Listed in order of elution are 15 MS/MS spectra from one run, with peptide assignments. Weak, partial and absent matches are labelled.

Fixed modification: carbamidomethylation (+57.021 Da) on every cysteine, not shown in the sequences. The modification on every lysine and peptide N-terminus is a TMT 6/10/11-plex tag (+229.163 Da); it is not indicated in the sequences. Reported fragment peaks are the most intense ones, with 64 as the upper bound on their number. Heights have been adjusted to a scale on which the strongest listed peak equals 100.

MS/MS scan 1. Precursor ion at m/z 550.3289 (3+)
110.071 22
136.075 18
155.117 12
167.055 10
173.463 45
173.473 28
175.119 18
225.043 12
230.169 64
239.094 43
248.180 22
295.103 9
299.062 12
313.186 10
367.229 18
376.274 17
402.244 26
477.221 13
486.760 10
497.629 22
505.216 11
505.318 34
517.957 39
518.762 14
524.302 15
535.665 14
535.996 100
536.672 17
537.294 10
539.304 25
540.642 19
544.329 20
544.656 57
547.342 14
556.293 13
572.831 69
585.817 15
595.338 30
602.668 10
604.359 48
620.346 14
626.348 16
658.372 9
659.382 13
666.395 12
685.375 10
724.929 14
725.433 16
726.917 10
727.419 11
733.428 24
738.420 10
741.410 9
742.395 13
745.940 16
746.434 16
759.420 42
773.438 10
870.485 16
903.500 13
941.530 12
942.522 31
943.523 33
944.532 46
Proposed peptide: unidentified

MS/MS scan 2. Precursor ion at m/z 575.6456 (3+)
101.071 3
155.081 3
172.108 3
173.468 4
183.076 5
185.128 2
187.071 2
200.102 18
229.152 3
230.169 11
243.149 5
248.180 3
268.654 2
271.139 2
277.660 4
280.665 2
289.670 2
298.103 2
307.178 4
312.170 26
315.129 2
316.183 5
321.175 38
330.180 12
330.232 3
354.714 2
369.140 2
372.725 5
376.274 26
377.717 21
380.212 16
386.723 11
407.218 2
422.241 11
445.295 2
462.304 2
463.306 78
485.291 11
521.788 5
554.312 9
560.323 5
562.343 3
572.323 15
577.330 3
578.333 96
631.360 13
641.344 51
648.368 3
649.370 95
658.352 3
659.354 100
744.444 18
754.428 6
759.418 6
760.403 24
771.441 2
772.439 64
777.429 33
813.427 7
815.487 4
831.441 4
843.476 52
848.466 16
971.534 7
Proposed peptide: no peptide assigned

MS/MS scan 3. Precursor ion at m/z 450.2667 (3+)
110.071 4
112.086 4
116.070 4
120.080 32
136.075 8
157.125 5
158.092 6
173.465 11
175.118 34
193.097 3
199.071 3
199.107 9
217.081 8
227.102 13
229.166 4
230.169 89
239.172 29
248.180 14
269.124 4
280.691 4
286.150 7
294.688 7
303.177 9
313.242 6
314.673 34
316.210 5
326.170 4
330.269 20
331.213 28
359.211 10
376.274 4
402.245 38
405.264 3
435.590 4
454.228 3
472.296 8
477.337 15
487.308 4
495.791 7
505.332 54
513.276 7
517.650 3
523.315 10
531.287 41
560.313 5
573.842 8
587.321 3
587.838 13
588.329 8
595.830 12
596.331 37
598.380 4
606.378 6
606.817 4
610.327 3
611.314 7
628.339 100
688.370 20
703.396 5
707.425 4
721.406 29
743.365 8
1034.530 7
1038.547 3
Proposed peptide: ELTDKER
Conf.: 55%
Next best: something else (45%)
Identified fragments: [(175.118, "y1"), (331.213, "y3²⁺"), (495.791, "y6²⁺"), (359.211, "b1"), (472.296, "b2"), (688.370, "b4"), (523.315, "b5²⁺"), (587.838, "b6²⁺"), (158.092, "y1-NH3"), (286.150, "y2-H2O"), (112.086, "R-NH3 immonium"), (230.169, "intact tag")]

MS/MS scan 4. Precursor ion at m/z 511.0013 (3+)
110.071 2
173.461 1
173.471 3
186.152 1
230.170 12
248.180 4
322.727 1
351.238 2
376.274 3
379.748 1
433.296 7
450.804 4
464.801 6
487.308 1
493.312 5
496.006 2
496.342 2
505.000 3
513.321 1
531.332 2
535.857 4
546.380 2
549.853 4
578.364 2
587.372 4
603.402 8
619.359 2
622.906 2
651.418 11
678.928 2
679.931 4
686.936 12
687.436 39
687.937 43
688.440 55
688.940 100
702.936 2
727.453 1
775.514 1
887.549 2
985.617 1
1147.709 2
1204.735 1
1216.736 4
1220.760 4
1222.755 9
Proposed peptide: no reliable match

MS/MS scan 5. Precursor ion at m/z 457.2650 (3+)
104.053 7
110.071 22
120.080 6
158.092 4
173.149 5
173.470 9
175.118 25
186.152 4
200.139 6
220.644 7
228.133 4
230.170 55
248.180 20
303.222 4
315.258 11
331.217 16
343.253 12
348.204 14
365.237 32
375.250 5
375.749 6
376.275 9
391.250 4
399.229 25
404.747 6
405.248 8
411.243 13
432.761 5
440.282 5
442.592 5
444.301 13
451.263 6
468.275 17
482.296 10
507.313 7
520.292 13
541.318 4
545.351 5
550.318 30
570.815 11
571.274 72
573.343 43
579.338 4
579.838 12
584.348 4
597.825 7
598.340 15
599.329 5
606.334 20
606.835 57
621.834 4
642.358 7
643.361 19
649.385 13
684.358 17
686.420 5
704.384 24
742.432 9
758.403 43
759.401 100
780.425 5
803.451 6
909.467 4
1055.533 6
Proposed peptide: no confident match

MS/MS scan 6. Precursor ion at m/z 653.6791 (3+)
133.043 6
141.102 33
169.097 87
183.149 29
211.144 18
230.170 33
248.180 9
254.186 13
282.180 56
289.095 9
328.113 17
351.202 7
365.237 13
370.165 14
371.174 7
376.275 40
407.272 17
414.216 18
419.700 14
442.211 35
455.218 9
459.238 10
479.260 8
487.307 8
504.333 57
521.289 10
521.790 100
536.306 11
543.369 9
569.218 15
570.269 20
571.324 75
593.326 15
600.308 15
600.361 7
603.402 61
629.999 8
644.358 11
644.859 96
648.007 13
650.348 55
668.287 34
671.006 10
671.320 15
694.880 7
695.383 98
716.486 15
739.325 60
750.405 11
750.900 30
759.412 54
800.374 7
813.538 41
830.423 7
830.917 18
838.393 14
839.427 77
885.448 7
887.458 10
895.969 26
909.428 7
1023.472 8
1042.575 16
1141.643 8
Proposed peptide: no peptide assigned

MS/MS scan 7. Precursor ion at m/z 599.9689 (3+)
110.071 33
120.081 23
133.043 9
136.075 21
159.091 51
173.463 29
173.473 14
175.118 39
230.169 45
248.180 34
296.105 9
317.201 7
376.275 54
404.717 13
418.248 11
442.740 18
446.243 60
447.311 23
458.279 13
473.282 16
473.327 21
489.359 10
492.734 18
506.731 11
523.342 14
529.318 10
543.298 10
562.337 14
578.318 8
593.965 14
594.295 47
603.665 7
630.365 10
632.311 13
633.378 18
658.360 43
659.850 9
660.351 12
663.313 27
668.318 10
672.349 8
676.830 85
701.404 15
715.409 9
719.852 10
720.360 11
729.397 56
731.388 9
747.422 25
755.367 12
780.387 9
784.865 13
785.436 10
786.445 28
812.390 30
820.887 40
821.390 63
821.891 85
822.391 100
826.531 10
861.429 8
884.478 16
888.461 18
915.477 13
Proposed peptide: no peptide assigned

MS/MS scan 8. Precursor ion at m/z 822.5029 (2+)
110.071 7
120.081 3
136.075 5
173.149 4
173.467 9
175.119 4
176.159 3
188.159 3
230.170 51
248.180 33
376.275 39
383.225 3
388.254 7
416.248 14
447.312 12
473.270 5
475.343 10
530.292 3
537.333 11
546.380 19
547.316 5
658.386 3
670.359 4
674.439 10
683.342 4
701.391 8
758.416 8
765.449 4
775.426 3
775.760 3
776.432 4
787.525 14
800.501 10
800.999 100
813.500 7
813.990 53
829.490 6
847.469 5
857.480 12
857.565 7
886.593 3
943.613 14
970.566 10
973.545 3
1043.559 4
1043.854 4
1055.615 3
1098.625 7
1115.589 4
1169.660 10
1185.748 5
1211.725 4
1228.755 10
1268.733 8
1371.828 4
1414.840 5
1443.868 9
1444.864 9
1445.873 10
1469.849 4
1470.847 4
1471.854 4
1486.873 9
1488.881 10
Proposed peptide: ERWGLNLLGK
Conf.: 35%
Next best: something else (65%)
Identified fragments: [(376.275, "y1"), (546.380, "y3"), (886.593, "y6"), (943.613, "y7"), (701.391, "b3"), (758.416, "b4"), (1098.625, "b7"), (1211.725, "b8"), (1268.733, "b9"), (813.500, "p-H2O²⁺"), (813.990, "p-NH3²⁺"), (230.170, "intact tag")]

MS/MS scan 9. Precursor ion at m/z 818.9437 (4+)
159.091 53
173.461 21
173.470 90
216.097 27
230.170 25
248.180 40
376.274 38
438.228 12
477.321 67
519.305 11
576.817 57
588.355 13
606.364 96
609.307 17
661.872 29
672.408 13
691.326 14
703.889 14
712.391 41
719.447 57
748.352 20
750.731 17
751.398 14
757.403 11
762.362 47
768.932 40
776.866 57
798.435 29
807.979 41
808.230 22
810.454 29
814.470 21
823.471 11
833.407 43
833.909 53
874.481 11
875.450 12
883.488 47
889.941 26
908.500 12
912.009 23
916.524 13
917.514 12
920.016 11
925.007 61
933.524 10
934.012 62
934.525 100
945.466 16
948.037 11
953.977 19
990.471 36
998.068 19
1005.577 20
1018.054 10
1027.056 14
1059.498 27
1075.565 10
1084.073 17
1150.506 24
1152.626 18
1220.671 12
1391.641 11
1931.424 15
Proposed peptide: no reliable match

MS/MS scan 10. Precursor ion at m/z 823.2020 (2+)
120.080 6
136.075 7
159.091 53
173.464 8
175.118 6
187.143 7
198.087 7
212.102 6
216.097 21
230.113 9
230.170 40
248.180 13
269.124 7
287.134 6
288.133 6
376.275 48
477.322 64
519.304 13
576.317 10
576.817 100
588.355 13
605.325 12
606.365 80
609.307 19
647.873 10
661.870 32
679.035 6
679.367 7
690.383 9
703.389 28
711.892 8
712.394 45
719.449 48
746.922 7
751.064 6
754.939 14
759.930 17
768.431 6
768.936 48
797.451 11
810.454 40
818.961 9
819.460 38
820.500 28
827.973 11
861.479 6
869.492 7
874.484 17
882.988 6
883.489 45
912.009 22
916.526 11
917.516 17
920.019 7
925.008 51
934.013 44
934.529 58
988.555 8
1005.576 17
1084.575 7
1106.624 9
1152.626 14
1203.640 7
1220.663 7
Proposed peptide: no peptide assigned

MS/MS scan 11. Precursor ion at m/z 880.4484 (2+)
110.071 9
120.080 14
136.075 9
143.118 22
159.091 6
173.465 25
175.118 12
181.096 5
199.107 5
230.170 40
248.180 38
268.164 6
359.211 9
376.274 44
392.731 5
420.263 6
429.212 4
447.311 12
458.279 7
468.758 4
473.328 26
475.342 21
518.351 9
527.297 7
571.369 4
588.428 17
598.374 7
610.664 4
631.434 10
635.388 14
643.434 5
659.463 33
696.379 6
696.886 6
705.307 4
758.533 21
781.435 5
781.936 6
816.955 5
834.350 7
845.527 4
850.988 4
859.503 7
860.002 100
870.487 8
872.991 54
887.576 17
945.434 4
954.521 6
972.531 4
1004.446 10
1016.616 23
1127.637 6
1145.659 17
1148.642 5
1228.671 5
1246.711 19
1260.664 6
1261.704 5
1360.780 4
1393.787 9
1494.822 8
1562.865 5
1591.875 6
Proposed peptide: no confident match

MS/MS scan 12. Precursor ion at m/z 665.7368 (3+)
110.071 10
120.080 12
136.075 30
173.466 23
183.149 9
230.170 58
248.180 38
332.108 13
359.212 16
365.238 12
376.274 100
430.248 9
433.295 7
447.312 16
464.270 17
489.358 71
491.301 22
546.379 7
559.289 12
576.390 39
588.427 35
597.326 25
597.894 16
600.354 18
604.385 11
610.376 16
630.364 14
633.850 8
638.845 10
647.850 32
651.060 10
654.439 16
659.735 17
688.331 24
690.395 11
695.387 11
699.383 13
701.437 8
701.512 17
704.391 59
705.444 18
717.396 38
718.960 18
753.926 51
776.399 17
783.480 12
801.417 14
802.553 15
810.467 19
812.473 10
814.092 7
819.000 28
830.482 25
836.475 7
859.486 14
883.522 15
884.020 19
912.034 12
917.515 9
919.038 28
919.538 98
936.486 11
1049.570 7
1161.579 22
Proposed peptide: no peptide assigned

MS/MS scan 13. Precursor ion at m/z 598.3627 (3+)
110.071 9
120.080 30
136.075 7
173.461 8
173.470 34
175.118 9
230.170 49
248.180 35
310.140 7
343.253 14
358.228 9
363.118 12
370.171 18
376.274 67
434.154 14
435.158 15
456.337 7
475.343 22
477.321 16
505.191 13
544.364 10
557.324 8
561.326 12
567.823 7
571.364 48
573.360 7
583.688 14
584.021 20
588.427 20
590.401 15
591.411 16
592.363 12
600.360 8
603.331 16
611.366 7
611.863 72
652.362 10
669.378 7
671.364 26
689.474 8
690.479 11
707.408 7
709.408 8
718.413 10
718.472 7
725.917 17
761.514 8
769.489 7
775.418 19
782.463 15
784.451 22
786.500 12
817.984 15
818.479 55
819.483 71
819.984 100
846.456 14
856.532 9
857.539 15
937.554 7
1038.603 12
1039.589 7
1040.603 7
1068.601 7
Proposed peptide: no confident match

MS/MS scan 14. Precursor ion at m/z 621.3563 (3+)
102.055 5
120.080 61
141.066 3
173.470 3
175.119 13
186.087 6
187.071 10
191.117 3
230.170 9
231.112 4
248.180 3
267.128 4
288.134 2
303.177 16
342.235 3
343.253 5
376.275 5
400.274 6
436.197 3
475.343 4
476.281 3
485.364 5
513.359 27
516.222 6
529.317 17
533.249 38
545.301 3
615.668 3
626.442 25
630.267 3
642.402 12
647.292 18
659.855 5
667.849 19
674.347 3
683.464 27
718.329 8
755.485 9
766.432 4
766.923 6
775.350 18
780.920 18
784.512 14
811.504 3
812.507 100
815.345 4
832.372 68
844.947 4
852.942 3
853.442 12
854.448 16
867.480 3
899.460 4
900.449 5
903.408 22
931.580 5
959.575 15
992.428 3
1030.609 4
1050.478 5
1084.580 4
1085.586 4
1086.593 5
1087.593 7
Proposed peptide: no reliable match

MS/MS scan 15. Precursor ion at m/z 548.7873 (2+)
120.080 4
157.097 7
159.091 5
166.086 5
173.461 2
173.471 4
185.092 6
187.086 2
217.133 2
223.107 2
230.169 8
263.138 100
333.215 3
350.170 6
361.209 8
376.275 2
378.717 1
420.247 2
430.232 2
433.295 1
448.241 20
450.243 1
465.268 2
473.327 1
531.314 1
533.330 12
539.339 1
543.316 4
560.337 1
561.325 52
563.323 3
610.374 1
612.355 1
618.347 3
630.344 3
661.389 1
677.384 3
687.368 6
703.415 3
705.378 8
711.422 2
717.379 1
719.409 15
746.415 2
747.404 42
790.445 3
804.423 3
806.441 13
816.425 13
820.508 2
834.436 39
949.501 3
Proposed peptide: unidentified

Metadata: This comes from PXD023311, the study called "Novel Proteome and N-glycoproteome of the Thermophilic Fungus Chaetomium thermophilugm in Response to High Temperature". Species: Thermochaetoides thermophila. Sample details: strain: CGMCC 3.17990; material: mycelium; medium: CCM medium; time: 3 days growth; temperature: 30, 50 and 55 °C mixed in one TMT set; fraction: 8. Proteolysis was carried out with trypsin. Acquired on Q Exactive Plus with HCD.